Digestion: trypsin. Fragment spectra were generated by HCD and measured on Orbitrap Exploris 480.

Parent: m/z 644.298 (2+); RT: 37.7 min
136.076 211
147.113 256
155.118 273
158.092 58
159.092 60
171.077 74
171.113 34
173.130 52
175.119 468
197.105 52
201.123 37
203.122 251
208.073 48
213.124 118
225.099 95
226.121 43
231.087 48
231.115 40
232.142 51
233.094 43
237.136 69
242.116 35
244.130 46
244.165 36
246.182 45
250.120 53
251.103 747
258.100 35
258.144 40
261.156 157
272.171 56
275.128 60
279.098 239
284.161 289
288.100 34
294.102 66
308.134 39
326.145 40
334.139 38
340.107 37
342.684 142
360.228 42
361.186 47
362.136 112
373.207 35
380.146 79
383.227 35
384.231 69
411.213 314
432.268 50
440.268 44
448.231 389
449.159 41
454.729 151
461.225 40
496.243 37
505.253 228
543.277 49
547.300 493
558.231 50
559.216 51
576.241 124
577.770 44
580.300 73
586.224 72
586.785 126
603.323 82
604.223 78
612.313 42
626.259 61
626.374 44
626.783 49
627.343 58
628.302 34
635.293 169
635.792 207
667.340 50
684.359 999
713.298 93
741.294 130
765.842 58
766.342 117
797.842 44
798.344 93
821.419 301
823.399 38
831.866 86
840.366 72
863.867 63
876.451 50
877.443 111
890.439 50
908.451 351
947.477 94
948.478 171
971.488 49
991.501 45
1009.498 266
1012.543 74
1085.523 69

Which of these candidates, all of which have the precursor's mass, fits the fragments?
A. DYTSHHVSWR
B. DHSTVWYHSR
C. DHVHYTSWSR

Result: A, DYTSHHVSWR. How many b and y ions match? 16 for A, 3 for B and 4 for C.

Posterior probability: 99%
Labelled peaks:
m/z 684.359: y5+
m/z 251.103: a2+
m/z 547.300: y4+
m/z 175.119: y1+
m/z 448.231: y3+
m/z 908.451: y7+
m/z 411.213: y6++
m/z 821.419: y6+
m/z 1009.498: y8+
m/z 279.098: b2+
m/z 505.253: y8++
m/z 136.076: immonium Y
m/z 635.792: p-NH3++
m/z 635.293: p-H2O++
m/z 454.729: y7++
m/z 342.684: y5++
m/z 741.294: b6+
m/z 586.785: y9++
m/z 362.136: b3-H2O+
m/z 225.099: int SH
m/z 713.298: a6+
m/z 380.146: b3+
m/z 586.224: b5-H2O+
m/z 840.366: b7+
m/z 237.136: int HV
m/z 159.092: immonium W
m/z 275.128: int HH
m/z 158.092: y1-NH3+
m/z 197.105: int SH-CO
m/z 890.439: y7-H2O+
m/z 461.225: int SHHV
m/z 326.145: int TSH
m/z 308.134: int TSH-H2O
m/z 496.243: y8-H2O++